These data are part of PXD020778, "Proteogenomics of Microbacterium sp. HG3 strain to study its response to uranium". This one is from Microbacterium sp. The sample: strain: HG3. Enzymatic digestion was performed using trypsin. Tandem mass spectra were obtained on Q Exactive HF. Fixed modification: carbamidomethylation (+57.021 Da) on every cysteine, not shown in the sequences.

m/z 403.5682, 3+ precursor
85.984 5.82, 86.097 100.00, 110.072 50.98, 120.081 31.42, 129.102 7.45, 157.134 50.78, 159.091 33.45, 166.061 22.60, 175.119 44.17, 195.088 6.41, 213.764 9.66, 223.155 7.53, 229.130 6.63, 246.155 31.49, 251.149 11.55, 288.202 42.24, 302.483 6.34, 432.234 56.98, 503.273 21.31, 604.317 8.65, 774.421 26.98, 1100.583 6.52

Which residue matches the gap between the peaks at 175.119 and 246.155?
A gap of 71.036 fits alanine (A), residue mass 71.037.

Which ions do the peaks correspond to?
y1 +R at 175.119 | y2 +A at 246.155 | y3 +W at 432.234 | y4 +A at 503.273 | y5 +T at 604.317 | y7 +GL at 774.421 | y2-NH3 at 229.130 | a2 at 157.134 | internal-HG at 195.088 | internal-IH-CO at 223.155 | internal-IH at 251.149 | imm. L/I at 86.097 | imm. H at 110.072 | imm. W at 159.091

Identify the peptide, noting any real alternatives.
ALIHGLTAWAR
Chance of being right: 0.99
Other contenders: none

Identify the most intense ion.
Assignment for m/z 86.097: imm. L/I, i.e. the immonium ion of leucine or isoleucine.

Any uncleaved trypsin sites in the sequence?
No site was missed.